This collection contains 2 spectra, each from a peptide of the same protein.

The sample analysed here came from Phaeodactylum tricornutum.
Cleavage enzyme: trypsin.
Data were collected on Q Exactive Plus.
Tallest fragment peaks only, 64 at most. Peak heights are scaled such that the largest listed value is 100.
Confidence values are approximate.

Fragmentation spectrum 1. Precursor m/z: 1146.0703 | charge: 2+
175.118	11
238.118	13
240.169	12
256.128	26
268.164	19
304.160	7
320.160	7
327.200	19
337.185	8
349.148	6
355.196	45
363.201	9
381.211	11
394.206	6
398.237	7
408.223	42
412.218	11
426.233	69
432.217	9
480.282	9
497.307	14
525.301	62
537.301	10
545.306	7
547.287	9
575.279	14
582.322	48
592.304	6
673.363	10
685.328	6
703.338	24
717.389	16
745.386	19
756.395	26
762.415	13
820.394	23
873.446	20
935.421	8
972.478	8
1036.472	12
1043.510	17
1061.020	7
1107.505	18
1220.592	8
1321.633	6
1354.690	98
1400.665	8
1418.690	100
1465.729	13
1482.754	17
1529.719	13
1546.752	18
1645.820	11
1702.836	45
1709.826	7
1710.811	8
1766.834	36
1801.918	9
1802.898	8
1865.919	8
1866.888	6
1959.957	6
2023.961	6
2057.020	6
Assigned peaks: y1 = 175.118 | y2 = 304.160 | y3 = 432.217 | y4 = 545.306 | y6 = 673.363 | y7 = 820.394 | y8 = 935.421 | y9 = 1036.472 | y10 = 1107.505 | y11 = 1220.592 | y12 = 1321.633 | y13 = 1418.690 | y14 = 1546.752 | y15 = 1709.826 | y16 = 1766.834 | y17 = 1865.919 | y19 = 2023.961 | y20++ = 1061.020 | b2 = 268.164 | b3 = 355.196 | b4 = 426.233 | b5 = 525.301 | b6 = 582.322 | b7 = 745.386 | b8 = 873.446 | y7-CH4SO = 756.395 | y10-CH4SO = 1043.510 | y13-CH4SO = 1354.690 | y13-H2O = 1400.665 | y14-CH4SO = 1482.754 | y14-NH3 = 1529.719 | y15-CH4SO = 1645.820 | y16-CH4SO = 1702.836 | y19-CH4SO = 1959.957 | y20-CH4SO = 2057.020 | b3-H2O = 337.185 | b4-H2O = 408.223 | a2 = 240.169 | a3 = 327.200 | a4 = 398.237 | a5 = 497.307 | a7 = 717.389 | int PSA-H2O = 238.118 | int PSA = 256.128 | int VGY = 320.160 | int GYQ = 349.148 | int PSAVG = 412.218 | int PSAVGY = 575.279
ID: (+57.02)-IPSAVGYQPTLATDM(+15.99)GALQER
Chance of being right: 90%

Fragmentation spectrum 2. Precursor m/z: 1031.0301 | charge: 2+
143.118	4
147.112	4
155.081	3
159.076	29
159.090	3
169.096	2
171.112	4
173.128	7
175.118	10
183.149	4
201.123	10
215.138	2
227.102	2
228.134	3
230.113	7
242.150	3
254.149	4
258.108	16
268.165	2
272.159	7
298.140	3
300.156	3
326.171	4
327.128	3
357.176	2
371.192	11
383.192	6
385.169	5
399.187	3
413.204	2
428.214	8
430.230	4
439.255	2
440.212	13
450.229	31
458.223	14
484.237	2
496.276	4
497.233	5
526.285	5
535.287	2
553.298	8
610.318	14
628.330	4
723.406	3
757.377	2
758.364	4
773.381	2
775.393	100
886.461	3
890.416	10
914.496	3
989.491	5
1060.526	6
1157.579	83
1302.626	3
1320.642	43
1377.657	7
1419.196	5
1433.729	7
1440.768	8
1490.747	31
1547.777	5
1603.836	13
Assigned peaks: y1 = 175.118 | y4 = 450.229 | y7 = 775.393 | y8 = 890.416 | y9 = 989.491 | y10 = 1060.526 | y11 = 1157.579 | y12 = 1320.642 | y13 = 1433.729 | y14 = 1490.747 | y15 = 1603.836 | b2 = 201.123 | b3 = 272.159 | b4 = 458.223 | b6 = 628.330 | y7-H2O = 757.377 | y7-NH3 = 758.364 | y12-H2O = 1302.626 | b3-H2O = 254.149 | b4-H2O = 440.212 | b5-H2O = 553.298 | b6-H2O = 610.318 | b7-H2O = 723.406 | b8-H2O = 886.461 | a2 = 173.128 | a4 = 430.230 | int LG-CO = 143.118 | int PA = 169.096 | int LG = 171.112 | int AE(+57.02)-CO = 230.113 | int AE(+57.02) = 258.108 | int PAV = 268.165 | int E(+57.02)L = 300.156 | int DPL = 326.171 | int E(+57.02)LG = 357.176 | int IAE(+57.02) = 371.192 | int PAVD = 383.192 | int PLDS = 413.204 | int AE(+57.02)LG = 428.214
ID: SIAE(+57.02)LGIYPAVDPLDSTSR
Chance of being right: 90%

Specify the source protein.
ATP synthase subunit beta (atpB, B7FS46).

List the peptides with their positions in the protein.
IPSAVGYQPTLATDMGALQER (301-321), SIAELGIYPAVDPLDSTSR (364-382).

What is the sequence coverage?
covered=40; length=501 residues; coverage=8%